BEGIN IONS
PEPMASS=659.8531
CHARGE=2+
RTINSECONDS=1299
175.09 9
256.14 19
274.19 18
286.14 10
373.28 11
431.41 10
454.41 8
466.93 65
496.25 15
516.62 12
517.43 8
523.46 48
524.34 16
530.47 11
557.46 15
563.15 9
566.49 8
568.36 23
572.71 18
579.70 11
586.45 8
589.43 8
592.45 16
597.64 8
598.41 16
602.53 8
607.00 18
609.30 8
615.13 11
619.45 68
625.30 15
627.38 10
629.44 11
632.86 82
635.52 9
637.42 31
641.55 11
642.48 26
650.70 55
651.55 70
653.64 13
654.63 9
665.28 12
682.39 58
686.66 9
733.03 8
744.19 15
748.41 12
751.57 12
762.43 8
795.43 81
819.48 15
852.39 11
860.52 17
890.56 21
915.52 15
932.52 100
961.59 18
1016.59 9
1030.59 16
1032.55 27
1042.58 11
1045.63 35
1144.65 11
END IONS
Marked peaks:
| m/z | ion |
|---|---|
| 175.09 | b2+ or y1+ |
| 256.14 | b3-H2O+ |
| 274.19 | b3+ |
| 431.41 | y3+ |
| 466.93 | y7++ |
| 523.46 | y8++ |
| 568.36 | y4+ |
| 609.30 | a6+ |
| 619.45 | b6-H2O+ |
| 637.42 | b6+ |
| 650.70 | p-H2O++ |
| 682.39 | y5+ |
| 751.57 | b7+ |
| 795.43 | y6+ |
| 860.52 | a8+ |
| 915.52 | y7-NH3+ |
| 932.52 | y7+ |
| 1016.59 | b9+ |
| 1045.63 | y8+ |
| 1144.65 | y9+ or b10+ |
Match: SSVIHLNHQQR [0.99]
Mods: none
Monoisotopic mass: 1317.6902 Da
Error: +1.1 ppm
Explained intensity: 50%
Cleavages seen: 7 of 10
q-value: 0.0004
Measured neutral mass: 1317.692 Da
Residues whose order the peaks leave open: S1-V3, Q10-R11

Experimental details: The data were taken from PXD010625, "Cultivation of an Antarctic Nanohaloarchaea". The sample: run type: fraction series; organism: Candidatus Nanohaloarchaeum antarcticus with Halorubrum lacusprofundi (enrichment co-culture); material: cells (whole cell protein extract); extract: SDS-PAGE gel slice, in-gel trypsin digest; fraction: gel slice below 52 kDa. Proteins were subjected to digestion with trypsin. Spectrometer: Orbitrap Fusion Lumos. Fragment tolerance: 0.5 m/z.